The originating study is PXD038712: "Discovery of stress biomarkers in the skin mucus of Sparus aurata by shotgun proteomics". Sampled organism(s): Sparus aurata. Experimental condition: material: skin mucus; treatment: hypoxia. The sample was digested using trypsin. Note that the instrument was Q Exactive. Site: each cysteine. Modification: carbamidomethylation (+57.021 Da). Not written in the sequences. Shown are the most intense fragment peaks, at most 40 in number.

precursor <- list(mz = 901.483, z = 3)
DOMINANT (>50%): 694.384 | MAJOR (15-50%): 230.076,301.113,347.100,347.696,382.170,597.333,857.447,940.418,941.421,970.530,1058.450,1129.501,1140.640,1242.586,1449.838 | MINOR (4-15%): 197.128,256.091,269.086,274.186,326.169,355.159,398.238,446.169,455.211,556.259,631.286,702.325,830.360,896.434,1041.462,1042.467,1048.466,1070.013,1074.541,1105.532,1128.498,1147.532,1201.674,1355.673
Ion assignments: 197.128 [int(PV)], 230.076 [b2], 274.186 [y2], 301.113 [b3], 326.169 [int(PVE)], 347.696 [y6 2+], 398.238 [int(PATK)], 455.211 [int(PVEE)], 556.259 [int(PVEET)], 597.333 [y5], 694.384 [y6], 857.447 [y7], 970.530 [y8], 1140.640 [y10], 1201.674 [y22 2+], 1449.838 [y13]
Peptide: NDAPVEETPATKPIVGIIYPPPEVR, 90%
Formula: C123H196N30O38; Calculated mass: 2701.4327 Da; Bonds covered: 9 of 24; Source protein: Splicing factor 3A subunit 1 (SF3A1, A0A671UT06); Precursor neutral mass: 2701.427 Da
Probable second peptide in the scan: GECVLISTPPFYECK (2+), giving 347.100 [b3], 446.169 [b4], 940.418 [y7], 1041.462 [y8], 1128.498 [y9]